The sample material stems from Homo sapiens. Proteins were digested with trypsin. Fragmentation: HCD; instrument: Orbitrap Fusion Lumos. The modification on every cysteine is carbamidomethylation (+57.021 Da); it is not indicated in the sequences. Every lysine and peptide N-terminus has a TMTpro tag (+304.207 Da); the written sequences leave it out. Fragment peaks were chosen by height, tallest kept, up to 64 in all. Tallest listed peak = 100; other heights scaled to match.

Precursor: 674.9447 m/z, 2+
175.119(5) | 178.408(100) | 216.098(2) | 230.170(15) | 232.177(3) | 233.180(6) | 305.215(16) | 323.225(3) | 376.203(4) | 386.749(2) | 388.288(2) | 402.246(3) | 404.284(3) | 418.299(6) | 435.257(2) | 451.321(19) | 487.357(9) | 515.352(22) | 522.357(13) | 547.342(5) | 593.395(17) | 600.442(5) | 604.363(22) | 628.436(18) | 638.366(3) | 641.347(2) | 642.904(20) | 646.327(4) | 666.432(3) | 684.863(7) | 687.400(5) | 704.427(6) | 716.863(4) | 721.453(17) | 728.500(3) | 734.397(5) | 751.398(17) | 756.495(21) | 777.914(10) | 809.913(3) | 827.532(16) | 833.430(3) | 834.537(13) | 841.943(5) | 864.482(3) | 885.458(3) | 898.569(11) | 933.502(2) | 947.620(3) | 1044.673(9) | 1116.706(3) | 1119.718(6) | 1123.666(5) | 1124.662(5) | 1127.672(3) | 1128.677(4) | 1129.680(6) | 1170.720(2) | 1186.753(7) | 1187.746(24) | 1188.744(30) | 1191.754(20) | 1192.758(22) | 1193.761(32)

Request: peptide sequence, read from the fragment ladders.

The precursor appears at m/z 674.9447 with charge 2+; its neutral mass is 1347.875 Da.

y series | from C-terminus | start H2O + H+ (19.018):
y1 451.321: +432.303 = K(+304.21)
y2 522.357: +71.036 = A
y3 593.395: +71.038 = A
y4 721.453: +128.058 = Q
y5 834.537: +113.084 = L/I
y6 947.620: +113.083 = L/I
From the last y ion up to MH+: 401.26 = P with the terminal +304.21

Stepping through the b ions from the N-terminus, beginning from a proton (1.007):
b2 515.352: +514.345 = perhaps L/I + P, after taking off the terminal +304.21 (order unknown)
b3 628.436: +113.084 = L/I
b4 756.495: +128.059 = Q
b5 827.532: +71.037 = A
b6 898.569: +71.037 = A
Subtracting water and the last b ion from MH+: 432.30 = K(+304.21)

matched_peptide = PLLQAAK; calculated_mass = 1347.874 Da. The masses do not tell L from I, so that choice is not read from the ladders.

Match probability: 0.98
Assignments: 305.215 intact tag, 451.321 y1, 487.357 a2, 515.352 b2, 522.357 y2, 593.395 y3, 600.442 a3, 628.436 b3, 666.432 precursor-NH3++, 704.427 y4-NH3, 721.453 y4, 728.500 a4, 756.495 b4, 827.532 b5, 834.537 y5, 898.569 b6, 947.620 y6